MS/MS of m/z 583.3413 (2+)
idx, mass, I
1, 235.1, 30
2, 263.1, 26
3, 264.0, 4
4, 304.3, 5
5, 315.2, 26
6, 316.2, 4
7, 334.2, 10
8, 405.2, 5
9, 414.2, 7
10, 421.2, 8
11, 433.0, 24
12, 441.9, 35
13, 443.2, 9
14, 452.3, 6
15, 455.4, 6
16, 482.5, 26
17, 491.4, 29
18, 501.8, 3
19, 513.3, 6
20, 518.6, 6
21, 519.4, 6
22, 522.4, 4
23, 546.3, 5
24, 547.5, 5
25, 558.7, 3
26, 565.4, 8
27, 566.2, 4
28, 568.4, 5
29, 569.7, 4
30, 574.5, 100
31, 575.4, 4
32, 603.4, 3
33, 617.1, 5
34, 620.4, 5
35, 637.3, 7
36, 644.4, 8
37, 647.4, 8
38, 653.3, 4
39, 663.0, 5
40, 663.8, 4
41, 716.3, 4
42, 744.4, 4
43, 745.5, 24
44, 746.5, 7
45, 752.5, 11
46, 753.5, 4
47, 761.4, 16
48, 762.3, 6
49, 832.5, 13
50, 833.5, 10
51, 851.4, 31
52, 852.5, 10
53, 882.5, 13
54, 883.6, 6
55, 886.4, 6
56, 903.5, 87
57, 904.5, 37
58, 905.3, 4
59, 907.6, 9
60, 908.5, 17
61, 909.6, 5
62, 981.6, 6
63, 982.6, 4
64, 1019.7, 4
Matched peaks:
315.2 → y3
414.2 → y4
421.2 → b4
433.0 → y8-H2O^2
441.9 → y8^2
482.5 → y9-H2O^2
491.4 → y9^2
513.3 → y5
522.4 → b5
574.5 → prec-H2O^2
644.4 → y6
653.3 → b6
745.5 → y7
746.5 → y7 isotope
752.5 → b7
753.5 → b7 isotope
851.4 → b8
852.5 → b8 isotope
882.5 → y8
883.6 → y8 isotope
981.6 → y9
982.6 → y9 isotope
1019.7 → b10
Proposed peptide: AIVHTMVVPAK, probability 99%
Mods: none
Precursor mass error: -0.7 ppm
Intensity explained: 49%
Residues the ladder does not order: A1-I2, P9-A10

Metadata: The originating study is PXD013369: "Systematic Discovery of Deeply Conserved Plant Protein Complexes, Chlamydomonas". Species: Chlamydomonas reinhardtii. The protease used was trypsin. The fragment scans are low resolution (about ±0.5 m/z).